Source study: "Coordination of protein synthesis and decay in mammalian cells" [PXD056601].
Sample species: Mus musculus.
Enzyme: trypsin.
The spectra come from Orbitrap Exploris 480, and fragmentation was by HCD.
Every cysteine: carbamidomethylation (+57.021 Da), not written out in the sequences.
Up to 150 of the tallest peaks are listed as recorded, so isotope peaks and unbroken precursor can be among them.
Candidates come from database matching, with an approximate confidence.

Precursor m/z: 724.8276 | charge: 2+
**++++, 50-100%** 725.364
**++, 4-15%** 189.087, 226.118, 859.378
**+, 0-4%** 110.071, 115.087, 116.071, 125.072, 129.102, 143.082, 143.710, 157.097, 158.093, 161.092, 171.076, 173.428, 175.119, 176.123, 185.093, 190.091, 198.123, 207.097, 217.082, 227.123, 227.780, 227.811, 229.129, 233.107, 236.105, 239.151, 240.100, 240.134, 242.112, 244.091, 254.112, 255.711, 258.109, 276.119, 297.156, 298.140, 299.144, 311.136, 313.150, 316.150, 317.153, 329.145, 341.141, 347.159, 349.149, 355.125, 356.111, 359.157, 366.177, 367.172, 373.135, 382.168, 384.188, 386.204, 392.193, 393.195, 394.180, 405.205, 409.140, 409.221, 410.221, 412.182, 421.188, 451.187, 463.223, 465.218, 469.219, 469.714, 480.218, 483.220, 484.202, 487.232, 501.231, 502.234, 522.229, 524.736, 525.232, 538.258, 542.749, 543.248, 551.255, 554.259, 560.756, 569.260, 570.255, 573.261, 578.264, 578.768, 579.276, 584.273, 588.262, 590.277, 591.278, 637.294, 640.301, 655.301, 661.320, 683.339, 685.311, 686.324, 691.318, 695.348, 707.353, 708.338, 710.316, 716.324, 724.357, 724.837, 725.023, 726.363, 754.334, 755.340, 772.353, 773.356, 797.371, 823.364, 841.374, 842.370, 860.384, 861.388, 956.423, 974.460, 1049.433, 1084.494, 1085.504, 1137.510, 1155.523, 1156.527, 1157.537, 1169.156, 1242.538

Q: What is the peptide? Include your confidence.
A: KQEDPSSSPQASTS
Probability correct: 99%

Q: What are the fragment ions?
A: b8 at 859.378, y2-H2O at 189.087, b4 at 501.231, b8 isotope at 860.384, y2 at 207.097, int PQA at 297.156, b10 at 1084.494, y6 at 590.277, b8-H2O at 841.374, b7 at 772.353, b11 at 1155.523, b8-H2O isotope at 842.370, b11++ at 578.264, b10 isotope at 1085.504, b11 isotope at 1156.527, prec-NH3++ at 716.324, b6 at 685.311, b8 2nd isotope at 861.388, b11++ isotope at 578.768, int SPQA at 384.188, b4 isotope at 502.234, y3-H2O at 276.119, b10++ at 542.749, int QED-H2O at 355.125, int QED at 373.135, b2-NH3 at 240.134, b3 at 386.204, b4-NH3 at 484.202, b8-H2O++ at 421.188, b10++ isotope at 543.248, b7-H2O at 754.334, b2-H2O at 239.151, y6 isotope at 591.278, b12 at 1242.538, int SPQ at 313.150, b11 2nd isotope at 1157.537, b9-H2O++ at 469.714, b7-H2O isotope at 755.340, b7 isotope at 773.356, b11-H2O++ at 569.260, y4-H2O at 347.159, b4-H2O at 483.220, y6-NH3 at 573.261, b11-H2O at 1137.510, int PSSS at 359.157, b9 at 956.423, y2-H2O isotope at 190.091